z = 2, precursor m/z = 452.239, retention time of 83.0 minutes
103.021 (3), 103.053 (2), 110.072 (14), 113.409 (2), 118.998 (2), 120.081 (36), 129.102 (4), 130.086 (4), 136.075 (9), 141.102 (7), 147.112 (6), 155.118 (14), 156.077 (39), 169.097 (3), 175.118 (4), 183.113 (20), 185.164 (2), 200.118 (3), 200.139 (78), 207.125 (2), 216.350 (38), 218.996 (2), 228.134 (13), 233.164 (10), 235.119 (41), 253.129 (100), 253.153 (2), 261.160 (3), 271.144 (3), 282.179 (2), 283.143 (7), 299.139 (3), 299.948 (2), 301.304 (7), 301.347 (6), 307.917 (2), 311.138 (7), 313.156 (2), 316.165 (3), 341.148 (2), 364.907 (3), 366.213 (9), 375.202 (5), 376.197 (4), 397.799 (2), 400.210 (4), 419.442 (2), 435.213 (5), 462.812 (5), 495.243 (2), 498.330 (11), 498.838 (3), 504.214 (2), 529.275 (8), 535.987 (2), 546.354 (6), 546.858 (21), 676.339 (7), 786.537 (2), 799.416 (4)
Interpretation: NLFYLPH
P(correct): 0.95
Chemical formula: C45H62N10O10; Theoretical neutral mass: 902.4650 Da; Bond coverage: 5 of 6; Species: Mus musculus; Neutral mass: 902.463 Da; Peptide ends: one end was not made by the enzyme
Labelled peaks:
mz,ion
110.072,immonium H
120.081,immonium F
136.075,immonium Y
156.077,y1
200.139,a2
228.134,b2
233.164,internal LF-CO
235.119,y2-H2O
253.129,y2
261.160,internal LF
283.143,internal FY-CO
311.138,internal FY
366.213,y3
375.202,b3
529.275,y4
676.339,y5

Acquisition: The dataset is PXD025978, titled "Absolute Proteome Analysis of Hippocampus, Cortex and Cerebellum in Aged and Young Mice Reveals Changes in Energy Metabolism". This one is from Mus musculus. Sample conditions: strain: C57BL/10J; extract: SDS lysate, MED FASP LysC and trypsin digest. Proteolytic enzyme: trypsin. Measured on Q Exactive HF (HCD).